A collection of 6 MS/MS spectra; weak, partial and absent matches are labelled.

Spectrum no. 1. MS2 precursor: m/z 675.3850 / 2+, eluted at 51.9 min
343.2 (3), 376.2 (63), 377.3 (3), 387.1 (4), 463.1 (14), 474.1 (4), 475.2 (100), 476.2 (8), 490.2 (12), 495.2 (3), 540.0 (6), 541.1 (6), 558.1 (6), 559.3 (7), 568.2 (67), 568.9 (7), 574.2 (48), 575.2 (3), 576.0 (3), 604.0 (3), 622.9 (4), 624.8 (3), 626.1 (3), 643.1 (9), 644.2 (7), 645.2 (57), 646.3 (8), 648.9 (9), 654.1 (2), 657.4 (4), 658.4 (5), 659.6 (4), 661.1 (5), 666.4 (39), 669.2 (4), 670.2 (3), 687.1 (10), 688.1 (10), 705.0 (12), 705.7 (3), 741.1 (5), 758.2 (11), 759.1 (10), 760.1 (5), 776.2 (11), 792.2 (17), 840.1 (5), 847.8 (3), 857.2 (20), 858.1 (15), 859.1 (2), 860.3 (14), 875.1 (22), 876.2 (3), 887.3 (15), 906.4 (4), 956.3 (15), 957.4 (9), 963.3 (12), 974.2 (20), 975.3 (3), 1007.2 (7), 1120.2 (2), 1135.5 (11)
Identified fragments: 376.2: y1, 377.3: y1 isotope, 387.1: b4, 475.2: y2, 476.2: y2 isotope, 540.0: b6-H2O, 541.1: b6-NH3, 558.1: b6, 568.2: y9++, 574.2: y3, 575.2: y3 isotope, 624.8: y10++, 645.2: y4, 646.3: y4 isotope, 666.4: parent-H2O++, 687.1: b7-H2O, 688.1: b7-NH3, 705.0: b7, 758.2: b8-H2O, 776.2: b8, 792.2: y5, 857.2: b9-H2O, 875.1: b9, 876.2: b9 isotope, 906.4: y6, 956.3: b10-H2O, 957.4: b10-H2O isotope, 963.3: y7, 974.2: b10, 975.3: b10 isotope, 1135.5: y9
Shortlist:
#1 TIGDGNFAVVK(+229.16): 0.99

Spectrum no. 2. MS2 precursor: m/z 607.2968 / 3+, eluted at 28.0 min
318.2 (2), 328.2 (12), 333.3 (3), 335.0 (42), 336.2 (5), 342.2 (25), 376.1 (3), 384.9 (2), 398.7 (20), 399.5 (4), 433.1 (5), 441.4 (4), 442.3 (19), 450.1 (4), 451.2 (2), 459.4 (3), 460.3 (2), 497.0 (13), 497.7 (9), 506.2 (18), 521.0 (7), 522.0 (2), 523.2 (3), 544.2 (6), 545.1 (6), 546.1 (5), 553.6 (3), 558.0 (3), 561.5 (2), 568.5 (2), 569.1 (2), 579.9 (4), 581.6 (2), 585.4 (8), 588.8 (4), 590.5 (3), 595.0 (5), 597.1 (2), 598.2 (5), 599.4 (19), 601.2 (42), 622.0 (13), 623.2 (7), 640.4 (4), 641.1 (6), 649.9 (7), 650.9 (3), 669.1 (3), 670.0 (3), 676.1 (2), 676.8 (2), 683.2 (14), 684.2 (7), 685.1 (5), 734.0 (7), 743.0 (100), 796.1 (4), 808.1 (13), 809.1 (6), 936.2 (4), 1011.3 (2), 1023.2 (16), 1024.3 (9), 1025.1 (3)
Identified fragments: 335.0: y2, 342.2: b4++, 398.7: b5++, 442.3: b6++, 497.0: y12+++ or b7-H2O++, 506.2: b7++, 521.0: y4, 522.0: y4 isotope, 599.4: b8++, 622.0: y5, 623.2: y5 isotope, 683.2: b4, 684.2: b4 isotope, 743.0: b11++, 796.1: b5, 808.1: y6, 809.1: y6 isotope, 936.2: y7, 1011.3: b7, 1023.2: y8, 1024.3: y8 isotope
Shortlist:
#1 (+229.16)-TQSHISQWTADC(+57.02)R as its M+1 isotope: 0.99

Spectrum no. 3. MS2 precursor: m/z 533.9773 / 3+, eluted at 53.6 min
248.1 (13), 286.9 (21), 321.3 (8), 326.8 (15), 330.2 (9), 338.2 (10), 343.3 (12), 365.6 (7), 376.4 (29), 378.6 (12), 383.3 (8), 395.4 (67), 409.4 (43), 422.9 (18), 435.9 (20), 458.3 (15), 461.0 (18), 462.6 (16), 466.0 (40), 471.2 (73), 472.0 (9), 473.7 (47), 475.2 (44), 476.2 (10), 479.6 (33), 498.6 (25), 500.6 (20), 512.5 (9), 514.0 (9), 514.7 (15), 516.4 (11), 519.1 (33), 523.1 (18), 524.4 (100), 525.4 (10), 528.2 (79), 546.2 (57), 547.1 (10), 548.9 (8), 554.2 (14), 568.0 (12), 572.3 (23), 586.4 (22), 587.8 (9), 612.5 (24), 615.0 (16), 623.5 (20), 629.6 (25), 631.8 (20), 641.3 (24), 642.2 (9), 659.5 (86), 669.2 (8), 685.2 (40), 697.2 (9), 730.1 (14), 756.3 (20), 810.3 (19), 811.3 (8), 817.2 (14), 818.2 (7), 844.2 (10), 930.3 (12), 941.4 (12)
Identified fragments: 338.2: y2, 365.6: y6++, 378.6: b6++, 422.9: y7++, 435.9: b7++, 471.2: b8++, 473.7: b12+++, 475.2: y3, 476.2: y3 isotope, 546.2: y4, 547.1: y4 isotope, 586.4: b4, 631.8: b11++, 641.3: y5-H2O, 642.2: y5-H2O isotope, 659.5: y5, 685.2: b5, 730.1: y6, 756.3: b6, 844.2: y7, 941.4: b8
Shortlist:
#1 (+229.16)-VVTGVANALAHRY: 0.99

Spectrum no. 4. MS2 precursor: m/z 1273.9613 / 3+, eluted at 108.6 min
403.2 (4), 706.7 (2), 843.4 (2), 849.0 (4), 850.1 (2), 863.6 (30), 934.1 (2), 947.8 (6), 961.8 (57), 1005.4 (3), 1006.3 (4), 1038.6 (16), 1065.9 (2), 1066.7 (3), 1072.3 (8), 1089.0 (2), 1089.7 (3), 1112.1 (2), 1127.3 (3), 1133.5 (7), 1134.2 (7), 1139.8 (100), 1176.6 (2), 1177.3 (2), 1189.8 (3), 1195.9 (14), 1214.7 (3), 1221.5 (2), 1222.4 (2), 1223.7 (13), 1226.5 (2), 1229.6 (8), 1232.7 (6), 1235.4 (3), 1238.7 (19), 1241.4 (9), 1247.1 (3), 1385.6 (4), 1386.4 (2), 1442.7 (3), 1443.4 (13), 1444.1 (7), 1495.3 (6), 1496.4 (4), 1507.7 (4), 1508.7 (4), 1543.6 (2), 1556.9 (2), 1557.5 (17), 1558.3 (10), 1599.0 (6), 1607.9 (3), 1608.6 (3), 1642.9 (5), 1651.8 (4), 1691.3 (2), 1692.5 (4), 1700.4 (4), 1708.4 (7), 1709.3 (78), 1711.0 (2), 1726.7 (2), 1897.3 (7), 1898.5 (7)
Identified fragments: no assignments
Shortlist: no reliable match

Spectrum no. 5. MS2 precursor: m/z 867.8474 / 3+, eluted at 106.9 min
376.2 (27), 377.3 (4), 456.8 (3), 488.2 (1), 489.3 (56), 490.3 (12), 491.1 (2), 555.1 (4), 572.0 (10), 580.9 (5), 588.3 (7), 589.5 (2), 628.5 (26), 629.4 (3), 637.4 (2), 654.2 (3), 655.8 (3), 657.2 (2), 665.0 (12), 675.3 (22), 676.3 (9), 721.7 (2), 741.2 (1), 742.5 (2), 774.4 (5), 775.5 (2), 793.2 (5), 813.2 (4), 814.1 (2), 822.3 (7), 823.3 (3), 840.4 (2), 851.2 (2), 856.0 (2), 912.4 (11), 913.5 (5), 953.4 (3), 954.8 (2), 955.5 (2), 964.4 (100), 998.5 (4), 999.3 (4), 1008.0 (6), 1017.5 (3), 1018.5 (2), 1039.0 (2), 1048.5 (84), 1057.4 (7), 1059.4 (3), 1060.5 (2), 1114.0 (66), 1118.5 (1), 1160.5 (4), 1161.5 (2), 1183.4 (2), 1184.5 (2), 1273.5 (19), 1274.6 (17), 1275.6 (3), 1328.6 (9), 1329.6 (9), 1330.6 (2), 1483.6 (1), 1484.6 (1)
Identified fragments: 376.2: y1, 377.3: y1 isotope, 489.3: y2, 490.3: y2 isotope, 588.3: y3, 589.5: y3 isotope, 628.5: b10-H2O++, 637.4: b10++, 655.8: y10-H2O++, 665.0: y10++, 675.3: y4, 676.3: y4 isotope, 774.4: y5, 775.5: y5 isotope, 793.2: b13++, 813.2: b6, 814.1: b6 isotope, 912.4: b7, 913.5: b7 isotope, 964.4: b16++, 998.5: b17-H2O++, 1017.5: y7, 1018.5: y7 isotope, 1048.5: b18-H2O++, 1059.4: b8, 1060.5: b8 isotope, 1114.0: b19++, 1160.5: b9, 1161.5: b9 isotope, 1273.5: b10, 1274.6: b10 isotope, 1328.6: y10, 1329.6: y10 isotope
Shortlist:
#1 (+229.16)-LN(+0.98)GQGLVFTLPLTDQVSVIK(+229.16): 0.98

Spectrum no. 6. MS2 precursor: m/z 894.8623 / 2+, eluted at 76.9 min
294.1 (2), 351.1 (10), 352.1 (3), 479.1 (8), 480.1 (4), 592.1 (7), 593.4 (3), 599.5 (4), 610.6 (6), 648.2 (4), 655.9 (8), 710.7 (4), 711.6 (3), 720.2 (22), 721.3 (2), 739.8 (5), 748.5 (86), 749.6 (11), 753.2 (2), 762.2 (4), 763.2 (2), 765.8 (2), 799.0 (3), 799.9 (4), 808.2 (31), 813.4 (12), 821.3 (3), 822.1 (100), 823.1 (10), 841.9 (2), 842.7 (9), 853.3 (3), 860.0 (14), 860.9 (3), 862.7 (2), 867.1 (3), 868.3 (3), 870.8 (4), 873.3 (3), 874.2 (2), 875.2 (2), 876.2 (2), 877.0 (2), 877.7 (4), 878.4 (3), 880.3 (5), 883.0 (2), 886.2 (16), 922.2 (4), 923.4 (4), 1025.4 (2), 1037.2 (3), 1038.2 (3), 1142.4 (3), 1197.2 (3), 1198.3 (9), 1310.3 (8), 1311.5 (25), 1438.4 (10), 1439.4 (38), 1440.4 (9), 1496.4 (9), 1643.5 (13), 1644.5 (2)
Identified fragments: 294.1: y2, 351.1: y3, 352.1: y3 isotope, 479.1: y4, 592.1: y5, 648.2: b3, 762.2: b4, 763.2: b4 isotope, 867.1: y7, 922.2: b5, 1037.2: b6, 1197.2: b7, 1310.3: b8, 1438.4: b9
Shortlist:
#1 (+229.16)-EC(+57.02)ENC(+57.02)DC(+57.02)LQGFQ: 0.90

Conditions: Taxon: Mus musculus. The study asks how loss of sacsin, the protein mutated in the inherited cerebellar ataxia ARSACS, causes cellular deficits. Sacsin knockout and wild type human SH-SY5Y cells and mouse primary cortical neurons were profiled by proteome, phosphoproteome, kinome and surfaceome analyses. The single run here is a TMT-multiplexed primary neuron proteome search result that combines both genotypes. Proteins were proteolysed with trypsin. Fragmentation technique: CID. Expect fragment mass errors of up to 0.5 m/z.